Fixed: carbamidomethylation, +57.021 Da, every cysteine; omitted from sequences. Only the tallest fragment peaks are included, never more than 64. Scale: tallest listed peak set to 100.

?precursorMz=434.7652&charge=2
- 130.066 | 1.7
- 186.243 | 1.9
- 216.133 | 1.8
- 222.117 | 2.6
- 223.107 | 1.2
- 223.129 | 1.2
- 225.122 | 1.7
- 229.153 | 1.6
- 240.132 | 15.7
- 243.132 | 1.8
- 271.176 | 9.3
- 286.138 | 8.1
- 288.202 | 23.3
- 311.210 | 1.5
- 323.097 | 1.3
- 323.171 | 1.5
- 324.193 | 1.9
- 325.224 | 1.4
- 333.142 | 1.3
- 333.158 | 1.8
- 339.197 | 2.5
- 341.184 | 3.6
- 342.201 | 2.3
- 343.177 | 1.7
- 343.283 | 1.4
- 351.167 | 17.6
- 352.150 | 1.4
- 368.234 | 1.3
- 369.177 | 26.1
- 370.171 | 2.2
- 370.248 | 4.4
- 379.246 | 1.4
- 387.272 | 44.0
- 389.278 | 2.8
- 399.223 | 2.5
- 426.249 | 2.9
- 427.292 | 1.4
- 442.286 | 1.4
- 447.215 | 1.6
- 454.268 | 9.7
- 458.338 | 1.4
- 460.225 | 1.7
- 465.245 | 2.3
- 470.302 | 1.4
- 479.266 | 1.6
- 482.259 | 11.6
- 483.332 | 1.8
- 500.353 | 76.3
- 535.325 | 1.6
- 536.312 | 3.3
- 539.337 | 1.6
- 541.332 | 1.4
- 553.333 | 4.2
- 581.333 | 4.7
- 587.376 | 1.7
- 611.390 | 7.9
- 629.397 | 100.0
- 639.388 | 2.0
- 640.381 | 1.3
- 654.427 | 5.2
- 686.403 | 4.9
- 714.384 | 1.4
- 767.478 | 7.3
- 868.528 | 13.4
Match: [Glu->pyro-Glu]-EKELVLR 90%
Modified residues: cyclisation to pyroglutamate on the N-terminus | Molecular formula: C39H69N11O11 | Monoisotopic mass: 867.5178 Da | Error: -2.2 ppm | Share of listed intensity explained: 82% | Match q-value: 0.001 | Protein: TIGR02594 family protein (CCNA_03348, A0A0H3CBC8) | Taxon: Caulobacter vibrioides | Neutral mass: 867.516 Da
Fragment annotation: 223.107 [b2-17], 225.122 [int EL-18], 240.132 [b2], 243.132 [int EL], 271.176 [y2-17], 288.202 [y2], 324.193 [int ELV-18], 339.197 [b6-17^2], 341.184 [a3], 342.201 [int ELV], 351.167 [b3-18], 352.150 [b3-17], 369.177 [b3], 370.248 [y3-17], 379.246 [y6^2], 387.272 [y3], 426.249 [precursor-17^2], 454.268 [a4], 482.259 [b4], 483.332 [y4-17], 500.353 [y4], 553.333 [a5], 581.333 [b5], 611.390 [y5-18], 629.397 [y5], 868.528 [precursor]

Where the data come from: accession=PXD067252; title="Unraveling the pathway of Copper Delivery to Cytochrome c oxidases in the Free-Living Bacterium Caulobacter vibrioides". The sample material stems from Caulobacter vibrioides NA1000. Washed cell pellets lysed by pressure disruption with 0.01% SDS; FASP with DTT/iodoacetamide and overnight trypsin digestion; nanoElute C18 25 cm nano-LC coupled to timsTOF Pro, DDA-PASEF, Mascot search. The sample: strain: NA1000; material: whole cells. Protein cleavage by trypsin. The measurements were made on timsTOF Pro.